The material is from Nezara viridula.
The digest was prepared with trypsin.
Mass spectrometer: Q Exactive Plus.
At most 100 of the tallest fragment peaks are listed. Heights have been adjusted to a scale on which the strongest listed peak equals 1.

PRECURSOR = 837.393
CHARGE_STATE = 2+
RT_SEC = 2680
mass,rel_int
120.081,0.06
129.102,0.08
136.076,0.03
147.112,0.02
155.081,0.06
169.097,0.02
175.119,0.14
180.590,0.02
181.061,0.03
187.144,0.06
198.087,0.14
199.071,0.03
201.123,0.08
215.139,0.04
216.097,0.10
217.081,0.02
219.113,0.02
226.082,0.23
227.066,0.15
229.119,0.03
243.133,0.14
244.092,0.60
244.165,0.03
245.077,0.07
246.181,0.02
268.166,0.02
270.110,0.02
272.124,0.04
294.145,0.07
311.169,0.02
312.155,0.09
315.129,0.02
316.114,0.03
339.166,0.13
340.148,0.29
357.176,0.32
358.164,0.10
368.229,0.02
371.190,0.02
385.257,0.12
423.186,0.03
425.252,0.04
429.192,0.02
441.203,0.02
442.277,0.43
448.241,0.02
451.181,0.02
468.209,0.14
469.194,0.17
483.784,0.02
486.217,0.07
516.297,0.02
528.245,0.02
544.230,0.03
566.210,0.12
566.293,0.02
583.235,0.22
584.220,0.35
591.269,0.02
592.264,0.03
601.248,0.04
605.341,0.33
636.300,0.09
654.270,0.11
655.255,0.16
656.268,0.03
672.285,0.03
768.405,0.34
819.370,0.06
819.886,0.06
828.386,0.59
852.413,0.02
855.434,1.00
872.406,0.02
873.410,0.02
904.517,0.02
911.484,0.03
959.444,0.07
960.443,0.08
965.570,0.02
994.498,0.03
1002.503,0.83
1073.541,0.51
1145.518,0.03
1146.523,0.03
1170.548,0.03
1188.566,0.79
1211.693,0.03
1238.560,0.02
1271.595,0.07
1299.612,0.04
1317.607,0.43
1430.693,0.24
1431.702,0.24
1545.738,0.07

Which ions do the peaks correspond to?
175.119: y1 +R; 385.257: y3 +PI; 442.277: y4 +G; 605.341: y5 +Y; 768.405: y6 +Y; 855.434: y7 +S; 1002.503: y8 +F; 1073.541: y9 +A; 1188.566: y10 +D; 1317.607: y11 +E; 1430.693: y12 +L; 244.092: b2 +QD; 357.176: b3 +L; 486.217: b4 +E; 601.248: b5 +D; 672.285: b6 +A; 368.229: y3-NH3; 425.252: y4-NH3; 1170.548: y10-H2O; 1299.612: y11-H2O; 226.082: b2-H2O; 227.066: b2-NH3; 339.166: b3-H2O; 340.148: b3-NH3; 468.209: b4-H2O; 469.194: b4-NH3; 583.235: b5-H2O; 584.220: b5-NH3; 654.270: b6-H2O; 655.255: b6-NH3; 216.097: a2; 828.386: precursor-H2O 2+; 155.081: internal GP; 201.123: internal DL-CO; 215.139: internal LE-CO; 217.081: internal ED-CO; 219.113: internal AF; 229.119: internal DL; 243.133: internal LE; 245.077: internal ED; 268.166: internal GPI; 316.114: internal EDA; 358.164: internal DLE; 120.081: imm. F; 136.076: imm. Y; 1431.702: y12 iso1

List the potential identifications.
QDLEDAFSYYGPIR 0.99

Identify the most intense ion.
At m/z 855.434 the ion is y7, which denotes the last 7 residues (SYYGPIR), charge 1+.

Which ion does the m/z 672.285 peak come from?
m/z 672.285 is labelled b6, which refers to the first 6 residues (QDLEDA), charge 1+.

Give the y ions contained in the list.
y1, y3, y4, y5, y6, y7, y8, y9, y10, y11 and y12.